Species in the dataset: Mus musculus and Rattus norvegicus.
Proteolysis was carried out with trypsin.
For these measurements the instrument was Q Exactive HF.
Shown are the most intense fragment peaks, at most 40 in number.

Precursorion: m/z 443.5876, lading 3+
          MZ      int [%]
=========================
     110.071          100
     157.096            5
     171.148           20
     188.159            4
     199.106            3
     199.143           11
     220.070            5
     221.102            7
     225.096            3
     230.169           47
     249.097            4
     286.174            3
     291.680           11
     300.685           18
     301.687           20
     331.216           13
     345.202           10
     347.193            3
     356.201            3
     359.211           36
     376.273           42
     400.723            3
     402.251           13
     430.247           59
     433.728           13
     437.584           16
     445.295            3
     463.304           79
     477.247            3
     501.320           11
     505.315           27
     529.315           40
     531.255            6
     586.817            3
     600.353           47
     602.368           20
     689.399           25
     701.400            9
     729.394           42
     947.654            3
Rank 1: [TMT6plex]-EAVAEHSK[TMT6plex] (almost certain)
PTMs: a TMT 6/10/11-plex tag on the N-terminus and a TMT 6/10/11-plex tag on K8; Formula: C52[13C]8H99N13[15N]2O18; Precursor error: -6.9 ppm; Share of listed intensity explained: 78%; Backbone bonds with an ion: 7 of 7; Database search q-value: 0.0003; Protein: Prolyl endopeptidase-like (Prepl, Q5HZA6); Position in protein: 661-668; Protein's organism: Rattus norvegicus; Precursor neutral mass: 1327.741 Da; Residues whose order the peaks leave open: none
Interpreted peaks: 110.07: imm. H | 225.10: int(HS) | 230.17: cleaved tag | 291.68: y3-H2O++ | 300.69: y3++ | 331.22: a1+ | 356.20: y4-H2O++ | 359.21: b1+ | 376.27: y1+ | 400.72: y5++ | 402.25: a2+ | 430.25: b2+ | 433.73: b6++ | 437.58: precursor-H2O+++ | 445.30: y2-H2O+ | 463.30: y2+ | 477.25: b7++ | 501.32: a3+ | 529.32: b3+ | 600.35: b4+ | 701.40: a5+ | 729.39: b5+